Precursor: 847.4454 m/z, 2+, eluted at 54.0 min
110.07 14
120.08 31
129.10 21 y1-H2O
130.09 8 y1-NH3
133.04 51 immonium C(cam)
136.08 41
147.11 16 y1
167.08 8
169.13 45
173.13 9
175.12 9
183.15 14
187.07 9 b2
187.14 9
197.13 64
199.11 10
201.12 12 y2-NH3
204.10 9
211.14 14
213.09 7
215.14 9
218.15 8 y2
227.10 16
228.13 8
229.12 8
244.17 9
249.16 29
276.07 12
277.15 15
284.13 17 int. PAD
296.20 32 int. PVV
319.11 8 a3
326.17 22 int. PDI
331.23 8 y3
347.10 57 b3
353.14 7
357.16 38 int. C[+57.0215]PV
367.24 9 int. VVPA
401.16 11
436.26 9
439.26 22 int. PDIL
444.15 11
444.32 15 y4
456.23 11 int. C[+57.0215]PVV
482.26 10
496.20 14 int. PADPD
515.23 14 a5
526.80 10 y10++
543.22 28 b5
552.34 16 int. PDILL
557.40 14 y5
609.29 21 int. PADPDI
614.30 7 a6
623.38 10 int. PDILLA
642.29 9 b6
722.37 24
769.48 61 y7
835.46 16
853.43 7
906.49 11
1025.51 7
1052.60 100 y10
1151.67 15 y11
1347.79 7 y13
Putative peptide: ADC[+57.0215]PVVPADPDILLAK 99%
Modified residues: carbamidomethylation on C3 | Molecular formula: C75H124N18O24S | Calculated monoisotopic mass: 1692.8757 Da | Matched intensity: 58% | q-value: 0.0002 | Protein match: DNA-directed RNA polymerases I and III subunit RPAC1 (RPC40, P07703) | Protein positions: 180-195 | Species: Saccharomyces cerevisiae | Measured neutral mass: 1692.876 Da | Specificity: one end was not made by the enzyme | Residues whose order the peaks leave open: A1-D2, P4-V5, P7-D9, P10-D11

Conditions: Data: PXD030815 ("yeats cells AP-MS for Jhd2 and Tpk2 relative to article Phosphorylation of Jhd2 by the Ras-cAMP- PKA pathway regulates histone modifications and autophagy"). The specimen is from Saccharomyces cerevisiae. Sample conditions: material: affinity-purified protein complexes from cell lysate; medium: YPD rich medium; time: grown to OD600 1.0; extract: anti-FLAG or IgG bead affinity purification, on-bead trypsin digest. Peptides were generated by digestion with trypsin. Peptides were fragmented with HCD and the spectra were recorded on Q Exactive HF.